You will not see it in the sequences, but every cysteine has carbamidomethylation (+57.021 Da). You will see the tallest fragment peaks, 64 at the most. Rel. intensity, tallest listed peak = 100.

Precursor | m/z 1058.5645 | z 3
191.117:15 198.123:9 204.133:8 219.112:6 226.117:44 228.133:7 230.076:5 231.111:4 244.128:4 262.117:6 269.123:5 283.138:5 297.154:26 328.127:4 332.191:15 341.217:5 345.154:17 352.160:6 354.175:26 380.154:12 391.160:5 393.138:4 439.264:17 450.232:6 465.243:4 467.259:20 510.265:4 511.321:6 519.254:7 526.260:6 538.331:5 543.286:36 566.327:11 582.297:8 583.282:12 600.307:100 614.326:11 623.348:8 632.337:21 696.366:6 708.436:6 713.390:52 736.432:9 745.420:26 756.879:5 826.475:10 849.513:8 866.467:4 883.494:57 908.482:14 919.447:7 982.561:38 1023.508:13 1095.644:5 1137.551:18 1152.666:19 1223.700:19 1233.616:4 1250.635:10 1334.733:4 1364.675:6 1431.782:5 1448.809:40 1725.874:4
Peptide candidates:
  AFGDKLLYDNLNFTLPQAGIVGIIGPNGAGK 0.99
Formula: C146H229N37O42; Calculated monoisotopic mass: 3172.6921 Da; Intensity explained: 84%; Source protein: Energy-dependent translational throttle protein EttA (ettA, A5FFT5); Protein's organism: Flavobacterium johnsoniae; Precursor neutral mass: 3172.672 Da
Peak assignments: 191.117 = a2 | 198.123 = int(PQ-CO) | 204.133 = y2 | 219.112 = b2 | 226.117 = int(PQ) | 228.133 = int(NL) | 230.076 = int(DN) | 244.128 = int(DK) | 262.117 = int(NF) | 269.123 = int(GPN) | 297.154 = int(PQA) | 332.191 = y4 | 341.217 = int(AGIV) | 354.175 = int(PQAG) | 391.160 = b4 | 393.138 = int(YDN) | 467.259 = int(PQAGI) | 519.254 = b5 | 526.260 = y6-NH3 | 543.286 = y6 | 566.327 = int(PQAGIV) | 583.282 = y7-NH3 | 600.307 = y7 | 614.326 = b6-H2O | 632.337 = b6 | 696.366 = y8-NH3 | 713.390 = y8 | 745.420 = b7 | 826.475 = y9 | 866.467 = y10-NH3 | 883.494 = y10 | 908.482 = b8 | 982.561 = y11 | 1023.508 = b9 | 1095.644 = y12 | 1137.551 = b10 | 1152.666 = y13 | 1223.700 = y14 | 1233.616 = b11-NH3 | 1250.635 = b11 | 1334.733 = y15-NH3 | 1364.675 = b12 | 1431.782 = y16-NH3 | 1448.809 = y16 | 1725.874 = b15

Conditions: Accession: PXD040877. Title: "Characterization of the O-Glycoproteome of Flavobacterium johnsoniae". Sample organism: Flavobacterium johnsoniae UW101. Conditions of this sample: strain: UW101; material: soluble fraction; extract: SDS-PAGE gel bands, trypsin digest. Digested with trypsin. Analysis was carried out on Orbitrap Fusion Lumos.